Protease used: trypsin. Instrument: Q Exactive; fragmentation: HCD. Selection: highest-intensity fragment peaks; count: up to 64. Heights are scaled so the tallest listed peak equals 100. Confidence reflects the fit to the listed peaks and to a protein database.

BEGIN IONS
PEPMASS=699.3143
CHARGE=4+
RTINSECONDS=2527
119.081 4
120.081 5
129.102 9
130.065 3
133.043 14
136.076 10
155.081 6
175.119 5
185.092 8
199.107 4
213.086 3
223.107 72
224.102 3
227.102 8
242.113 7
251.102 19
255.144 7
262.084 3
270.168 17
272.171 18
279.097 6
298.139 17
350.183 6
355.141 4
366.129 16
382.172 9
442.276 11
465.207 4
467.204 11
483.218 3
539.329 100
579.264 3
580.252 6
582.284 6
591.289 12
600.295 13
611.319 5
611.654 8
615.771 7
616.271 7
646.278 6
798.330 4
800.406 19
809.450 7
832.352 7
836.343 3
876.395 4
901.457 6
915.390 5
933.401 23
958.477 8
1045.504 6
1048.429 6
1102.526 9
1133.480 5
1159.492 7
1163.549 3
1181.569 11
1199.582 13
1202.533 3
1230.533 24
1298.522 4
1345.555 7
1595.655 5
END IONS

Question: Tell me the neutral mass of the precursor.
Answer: Result 2793.228 Da; calc: (m/z − 1.00728) × 4.

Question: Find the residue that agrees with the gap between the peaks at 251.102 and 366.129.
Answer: A gap of 115.027 fits aspartate (D), residue mass 115.027.

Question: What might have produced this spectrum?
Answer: SYDPPC[Carbamidomethyl]PGHWTPEAPGSGTTC[Carbamidomethyl]PGLPR
P(correct): 0.99
Other candidates: none close

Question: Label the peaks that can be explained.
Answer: 133.043 is imm. C(cam), 136.076 is imm. Y, 155.081 is internal PG, 175.119 is y1, 185.092 is internal DP-CO, 199.107 is internal TP, 213.086 is internal DP, 223.107 is a2, 224.102 is internal PGS-H2O, 227.102 is internal PE, 242.113 is internal PGS, 251.102 is b2, 255.144 is y2-NH3, 262.084 is internal TC[Carbamidomethyl], 270.168 is y5^2+, 272.171 is y2, 279.097 is internal YD, 298.139 is internal PEA, 350.183 is y6^2+, 355.141 is internal PPC[Carbamidomethyl], 366.129 is b3, 442.276 is y4, 539.329 is y5, 579.264 is internal PGHWT, 591.289 is y12-H2O^2+, 600.295 is y12^2+, 646.278 is internal PPC[Carbamidomethyl]PGH, 798.330 is b14^2+, 800.406 is y7, 901.457 is y8, 958.477 is y9, 1045.504 is y10, 1102.526 is y11, 1181.569 is y12-H2O, 1199.582 is y12, 1298.522 is b11, 1595.655 is b14

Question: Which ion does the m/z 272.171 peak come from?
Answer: m/z 272.171 is due to y2, that is, the last 2 residues (PR), charge 1+.

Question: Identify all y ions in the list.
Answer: y1, y2, y4, y5, y6, y7, y8, y9, y10, y11 and y12.